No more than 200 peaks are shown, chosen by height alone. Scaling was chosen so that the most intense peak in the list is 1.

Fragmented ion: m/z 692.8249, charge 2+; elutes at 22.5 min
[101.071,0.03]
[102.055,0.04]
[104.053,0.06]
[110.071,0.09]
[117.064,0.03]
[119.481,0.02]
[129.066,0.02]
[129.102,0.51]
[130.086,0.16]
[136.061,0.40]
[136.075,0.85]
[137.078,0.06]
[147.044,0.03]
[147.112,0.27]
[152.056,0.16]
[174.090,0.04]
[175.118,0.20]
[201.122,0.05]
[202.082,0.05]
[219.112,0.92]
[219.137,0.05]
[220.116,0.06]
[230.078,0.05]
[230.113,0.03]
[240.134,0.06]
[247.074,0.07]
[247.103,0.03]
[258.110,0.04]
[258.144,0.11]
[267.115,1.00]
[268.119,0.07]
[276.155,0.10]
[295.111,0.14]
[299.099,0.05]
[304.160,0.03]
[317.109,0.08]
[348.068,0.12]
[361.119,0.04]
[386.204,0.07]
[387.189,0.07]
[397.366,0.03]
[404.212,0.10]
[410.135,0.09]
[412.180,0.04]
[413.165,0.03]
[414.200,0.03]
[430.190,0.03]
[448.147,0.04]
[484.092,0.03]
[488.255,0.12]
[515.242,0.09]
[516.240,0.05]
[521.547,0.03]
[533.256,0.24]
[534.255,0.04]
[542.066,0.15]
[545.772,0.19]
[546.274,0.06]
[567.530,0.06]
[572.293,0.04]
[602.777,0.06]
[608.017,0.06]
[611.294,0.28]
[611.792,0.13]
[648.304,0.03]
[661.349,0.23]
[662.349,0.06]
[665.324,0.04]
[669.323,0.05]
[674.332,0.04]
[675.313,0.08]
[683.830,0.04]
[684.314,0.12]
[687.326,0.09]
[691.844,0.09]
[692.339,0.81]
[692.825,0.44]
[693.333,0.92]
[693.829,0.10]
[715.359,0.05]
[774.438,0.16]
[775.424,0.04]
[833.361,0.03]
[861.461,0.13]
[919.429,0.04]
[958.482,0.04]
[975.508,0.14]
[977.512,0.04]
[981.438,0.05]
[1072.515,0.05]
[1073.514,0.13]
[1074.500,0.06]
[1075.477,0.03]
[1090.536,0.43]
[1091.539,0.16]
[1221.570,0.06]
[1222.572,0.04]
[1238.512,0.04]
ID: YMDNSLKEQEK
Conf.: 99%
Modifications: none
Molecular formula: C58H93N15O22S
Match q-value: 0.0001
Measured neutral mass: 1383.635 Da
Labelled peaks: 267.115 (a2), 136.075 (imm Y), 129.102 (y1-H2O), 692.825 (p^2+), 1090.536 (y9), 611.294 (y10^2+), 147.112 (y1), 533.256 (y4), 661.349 (y5), 545.772 (y9^2+), 1091.539 (y9 M+1), 130.086 (y1-NH3), 774.438 (y6), 295.111 (b2), 975.508 (y8), 861.461 (y7), 1073.514 (y9-NH3), 611.792 (y10^2+ M+1), 684.314 (p-NH3^2+), 488.255 (y8^2+), 258.144 (y2-H2O), 404.212 (y3), 276.155 (y2), 515.242 (y4-H2O), 410.135 (b3), 317.109 (DNS internal), 386.204 (y3-H2O), 268.119 (a2 M+1), 247.074 (MD internal), 387.189 (y3-NH3), 1221.570 (y10), 602.777 (y10-NH3^2+), 662.349 (y5 M+1), 137.078 (imm Y M+1), 546.274 (y9^2+ M+1), 104.053 (imm M), 201.122 (SL internal), 1072.515 (y9-H2O), 230.078 (DN internal), 299.099 (DNS-H2O internal), 202.082 (NS internal), 981.438 (b8), 534.255 (y4 M+1), 1222.572 (y10 M+1), 258.110 (EQ internal), 958.482 (y8-NH3), 448.147 (MDNS internal), 102.055 (imm E), 361.119 (MDN internal), 430.190 (DNSL internal), 230.113 (EQ-CO internal), 101.071 (imm Q)

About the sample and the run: The peptides result from digestion with trypsin. Acquisition instrument: Q Exactive HF.